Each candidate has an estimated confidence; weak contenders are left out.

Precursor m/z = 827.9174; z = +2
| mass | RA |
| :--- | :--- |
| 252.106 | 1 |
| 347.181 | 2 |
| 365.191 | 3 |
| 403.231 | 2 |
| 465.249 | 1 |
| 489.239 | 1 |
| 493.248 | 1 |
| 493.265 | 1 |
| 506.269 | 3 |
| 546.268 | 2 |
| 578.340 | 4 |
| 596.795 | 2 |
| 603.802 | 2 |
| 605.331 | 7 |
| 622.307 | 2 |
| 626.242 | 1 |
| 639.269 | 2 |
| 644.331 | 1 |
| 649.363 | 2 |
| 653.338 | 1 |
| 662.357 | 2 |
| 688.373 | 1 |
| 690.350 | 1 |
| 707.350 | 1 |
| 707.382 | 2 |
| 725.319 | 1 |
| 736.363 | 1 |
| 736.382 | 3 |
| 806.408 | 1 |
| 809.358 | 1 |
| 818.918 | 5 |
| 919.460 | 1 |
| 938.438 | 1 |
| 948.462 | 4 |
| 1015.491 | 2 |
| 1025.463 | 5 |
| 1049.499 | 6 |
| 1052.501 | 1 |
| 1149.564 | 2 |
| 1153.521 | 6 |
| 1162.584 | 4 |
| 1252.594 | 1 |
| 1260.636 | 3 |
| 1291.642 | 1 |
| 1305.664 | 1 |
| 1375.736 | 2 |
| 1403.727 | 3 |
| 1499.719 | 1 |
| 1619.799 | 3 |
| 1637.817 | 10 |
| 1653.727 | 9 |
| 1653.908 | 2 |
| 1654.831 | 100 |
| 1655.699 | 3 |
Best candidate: HNLQITPDMVPSFR (0.99)
Theoretical neutral mass: 1653.8297 Da; Mass error: -5.7 ppm; Matched intensity: 64%; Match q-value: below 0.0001; Protein match: Complement C4B (Chido/Rodgers blood group) (c4b, A0A8D0CMF4); Position in protein: 511-524; Measured neutral mass: 1653.820 Da; Stretches of unproven order: H1-N2, P7-D8, P11-R14
Peaks accounted for: 1654.831 -> precursor, 605.331 -> y5, 1049.499 -> y9, 818.918 -> precursor-H2O 2+, 948.462 -> y8, 1162.584 -> y10, 506.269 -> y4, 365.191 -> b3, 736.382 -> y6, 1403.727 -> y12, 347.181 -> b3-H2O, 1149.564 -> b10, 707.382 -> b6, 489.239 -> y4-NH3, 493.248 -> b4, 919.460 -> b8, 252.106 -> b2, 690.350 -> b6-NH3

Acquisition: The proteins underwent trypsin digestion. Measurements were performed with timsTOF Pro as the instrument.